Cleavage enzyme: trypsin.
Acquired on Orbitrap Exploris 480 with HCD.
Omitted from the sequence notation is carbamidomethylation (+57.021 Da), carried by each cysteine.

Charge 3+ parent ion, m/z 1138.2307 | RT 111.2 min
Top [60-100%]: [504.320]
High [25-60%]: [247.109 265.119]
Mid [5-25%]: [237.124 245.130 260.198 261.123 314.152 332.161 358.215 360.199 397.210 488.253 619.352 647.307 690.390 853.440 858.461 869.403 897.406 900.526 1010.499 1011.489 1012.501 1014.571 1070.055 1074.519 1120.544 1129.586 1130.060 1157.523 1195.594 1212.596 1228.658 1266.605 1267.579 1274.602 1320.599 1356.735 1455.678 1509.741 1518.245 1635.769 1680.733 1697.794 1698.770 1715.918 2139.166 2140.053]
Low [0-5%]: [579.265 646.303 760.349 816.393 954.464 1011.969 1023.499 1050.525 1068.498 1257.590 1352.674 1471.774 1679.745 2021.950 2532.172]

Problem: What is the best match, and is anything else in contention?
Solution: YTLPSFWQNHPYYPFDKVDNPIADPFIK
Assignment confidence: 0.99

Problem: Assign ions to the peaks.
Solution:
a2	237.124
PF internal	245.130
b2-H2O	247.109
y2	260.198
PY internal	261.123
b2	265.119
PSF-H2O internal	314.152
PSF internal	332.161
PFI internal	358.215
b3-H2O	360.199
PIAD internal	397.210
PFDK internal	488.253
y4	504.320
y5	619.352
PSFWQ internal	646.303
y6	690.390
PSFWQN internal	760.349
y15^2	858.461
y8	900.526
y17-H2O^2	1012.501
y9	1014.571
b8	1023.499
y18^2	1070.055
y10	1129.586
y19-NH3^2	1130.060
y20^2	1195.594
y11	1228.658
b10-NH3	1257.590
b10	1274.602
y22^2	1352.674
y12	1356.735
y13	1471.774
y25-NH3^2	1509.741
y25^2	1518.245
b13-H2O	1679.745
b13-NH3	1680.733
b13	1697.794
y15	1715.918

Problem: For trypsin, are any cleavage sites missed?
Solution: 1 altogether: after K17.